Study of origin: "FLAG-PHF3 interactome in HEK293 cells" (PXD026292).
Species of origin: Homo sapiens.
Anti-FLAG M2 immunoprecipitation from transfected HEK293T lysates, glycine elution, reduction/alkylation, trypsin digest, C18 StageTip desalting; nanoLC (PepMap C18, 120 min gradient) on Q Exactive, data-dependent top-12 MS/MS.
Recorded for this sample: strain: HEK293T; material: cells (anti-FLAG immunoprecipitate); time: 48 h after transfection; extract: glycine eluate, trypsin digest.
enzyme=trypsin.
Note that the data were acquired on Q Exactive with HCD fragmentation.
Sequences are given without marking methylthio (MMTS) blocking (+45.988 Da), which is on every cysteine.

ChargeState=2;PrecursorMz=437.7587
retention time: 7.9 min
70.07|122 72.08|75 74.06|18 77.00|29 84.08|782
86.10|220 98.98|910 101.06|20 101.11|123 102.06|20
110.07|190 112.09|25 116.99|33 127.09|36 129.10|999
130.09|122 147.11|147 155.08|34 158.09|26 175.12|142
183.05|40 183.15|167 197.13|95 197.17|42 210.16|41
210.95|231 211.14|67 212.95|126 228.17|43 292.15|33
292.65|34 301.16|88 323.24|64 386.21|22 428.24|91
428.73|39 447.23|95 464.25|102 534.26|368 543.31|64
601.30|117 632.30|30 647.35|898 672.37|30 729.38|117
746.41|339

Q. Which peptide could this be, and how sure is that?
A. KVISSANR - high

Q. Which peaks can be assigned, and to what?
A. y(1) (175.12), y(4) (447.23), y(5) (534.26), y(6) (647.35), y(7) (746.41), b(2) (228.17), y(1)-NH3 (158.09), b(2)-H2O (210.16), b(2)-NH3 (211.14), b(3)-H2O (323.24), a(1) (101.11), imm. V (72.08), imm. K-NH3 (84.08), imm. L/I (86.10), imm. R-NH3 (112.09)